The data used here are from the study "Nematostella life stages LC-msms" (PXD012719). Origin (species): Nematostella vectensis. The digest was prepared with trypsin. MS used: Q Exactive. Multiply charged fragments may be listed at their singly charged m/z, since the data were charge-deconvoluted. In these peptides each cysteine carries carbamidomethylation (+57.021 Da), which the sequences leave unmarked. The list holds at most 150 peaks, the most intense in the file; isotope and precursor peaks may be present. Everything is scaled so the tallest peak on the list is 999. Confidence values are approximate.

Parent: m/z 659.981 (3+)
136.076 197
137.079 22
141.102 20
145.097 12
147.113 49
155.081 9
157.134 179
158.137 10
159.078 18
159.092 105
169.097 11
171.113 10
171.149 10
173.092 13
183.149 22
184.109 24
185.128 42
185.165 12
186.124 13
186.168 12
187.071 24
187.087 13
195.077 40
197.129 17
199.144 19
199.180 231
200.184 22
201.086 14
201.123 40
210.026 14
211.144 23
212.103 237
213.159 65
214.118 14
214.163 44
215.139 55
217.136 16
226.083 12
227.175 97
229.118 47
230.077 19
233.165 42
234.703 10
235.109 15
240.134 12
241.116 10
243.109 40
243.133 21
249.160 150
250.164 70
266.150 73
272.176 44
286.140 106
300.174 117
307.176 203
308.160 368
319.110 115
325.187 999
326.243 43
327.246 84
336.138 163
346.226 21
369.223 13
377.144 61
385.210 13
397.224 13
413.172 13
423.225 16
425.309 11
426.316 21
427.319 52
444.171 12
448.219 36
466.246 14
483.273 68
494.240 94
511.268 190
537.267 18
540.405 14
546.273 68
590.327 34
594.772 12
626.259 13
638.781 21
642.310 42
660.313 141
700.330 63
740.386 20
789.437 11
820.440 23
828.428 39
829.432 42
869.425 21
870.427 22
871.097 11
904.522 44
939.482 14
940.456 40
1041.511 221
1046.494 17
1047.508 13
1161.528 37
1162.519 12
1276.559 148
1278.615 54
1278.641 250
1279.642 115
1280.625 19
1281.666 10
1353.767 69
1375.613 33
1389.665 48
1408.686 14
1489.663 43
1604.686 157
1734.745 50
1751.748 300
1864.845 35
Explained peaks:
- 147.113: y1
- 423.225: y3
- 537.267: y4
- 700.330: y5
- 828.428: y6
- 1046.494: y8
- 1161.528: y9
- 1276.559: y10
- 638.781: y10++
- 1375.613: y11
- 1489.663: y12
- 1604.686: y13
- 1751.748: y14
- 1864.845: y15
- 227.175: b2
- 1278.615: b11
- 1734.745: y14-NH3
- 199.180: a2
- 377.144: int FDN
- 444.171: int DNVD
- 136.076: immonium Y
- 137.079: immonium Y M+1
- 200.184: a2 M+1
Ranked matches: {"ILFDNVDDSMKYNFEK": "very high"}
Monoisotopic mass: 1976.9190 Da
Bond coverage: 13 of 15
From protein: Metalloendopeptidase (NEMVEDRAFT_v1g109423, A7S8W2)
Residues: 85-100
Organism: Nematostella vectensis
Precursor neutral mass: 1976.921 Da
Order not shown by the fragments: S9-M10, F14-E15